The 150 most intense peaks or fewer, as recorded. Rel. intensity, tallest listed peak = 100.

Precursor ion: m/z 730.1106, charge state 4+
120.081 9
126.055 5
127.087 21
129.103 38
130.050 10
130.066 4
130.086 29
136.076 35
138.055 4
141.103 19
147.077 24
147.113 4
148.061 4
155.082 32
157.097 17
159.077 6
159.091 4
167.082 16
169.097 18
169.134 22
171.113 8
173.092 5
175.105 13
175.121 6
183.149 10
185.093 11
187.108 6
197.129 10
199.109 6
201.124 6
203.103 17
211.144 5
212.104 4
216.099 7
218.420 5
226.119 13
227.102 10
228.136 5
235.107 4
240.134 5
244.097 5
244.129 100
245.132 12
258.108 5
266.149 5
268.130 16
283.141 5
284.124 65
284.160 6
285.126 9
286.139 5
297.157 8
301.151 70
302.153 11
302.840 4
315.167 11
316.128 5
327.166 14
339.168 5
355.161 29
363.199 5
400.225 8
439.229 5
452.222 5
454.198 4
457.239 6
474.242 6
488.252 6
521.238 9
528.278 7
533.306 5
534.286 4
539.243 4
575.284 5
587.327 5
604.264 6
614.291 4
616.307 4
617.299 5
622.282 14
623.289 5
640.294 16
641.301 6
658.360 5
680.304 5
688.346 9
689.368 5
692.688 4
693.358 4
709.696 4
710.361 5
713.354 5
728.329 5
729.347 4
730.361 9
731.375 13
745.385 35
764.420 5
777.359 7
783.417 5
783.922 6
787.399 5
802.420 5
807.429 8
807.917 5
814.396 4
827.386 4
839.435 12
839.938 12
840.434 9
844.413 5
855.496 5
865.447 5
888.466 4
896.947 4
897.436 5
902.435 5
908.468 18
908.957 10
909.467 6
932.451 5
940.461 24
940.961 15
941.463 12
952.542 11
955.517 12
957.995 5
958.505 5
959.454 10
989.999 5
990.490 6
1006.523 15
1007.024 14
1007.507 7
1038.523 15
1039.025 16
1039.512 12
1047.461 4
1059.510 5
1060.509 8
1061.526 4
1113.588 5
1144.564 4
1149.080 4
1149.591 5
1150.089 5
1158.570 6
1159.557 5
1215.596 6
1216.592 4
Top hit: TTPADAPSTPVSDSSLVRKETPSEAM(ox)AR
Est. probability: 90%
PTMs: oxidation on M26 | Formula: C120H201N35O47S | Monoisotopic mass: 2916.4135 Da | Backbone bonds with an ion: 9 of 27 | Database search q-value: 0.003 | From protein: NADH dehydrogenase [ubiquinone] iron-sulfur protein 4, mitochondrial (ALT_4337, A0AAN5YRP0) | Residues: 39-66
Fragment assignments: y1 (175.121), b2-H2O (185.093), b2 (203.103), b6-H2O (539.243), y6-CH4SO (616.307), y6 (680.304), y19+++ (692.688), y7-CH4SO (713.354), y7 (777.359), y14-NH3++ (787.399), y15++ (839.435), y15++ isotope (839.938), y15++ 2nd isotope (840.434), y16++ (896.947), y17-CH4SO++ (908.468), y17++ (940.461), y17++ isotope (940.961), y17++ 2nd isotope (941.463), y18-CH4SO++ (957.995), y18-CH4SO++ isotope (958.505), y18++ (989.999)

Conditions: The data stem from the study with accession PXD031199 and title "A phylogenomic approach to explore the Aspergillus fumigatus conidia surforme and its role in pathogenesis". Experimental condition: material: conidial surface peptides (trypsin shaving); medium: potato dextrose agar. The protease used was trypsin. The measurements were made on Q Exactive HF.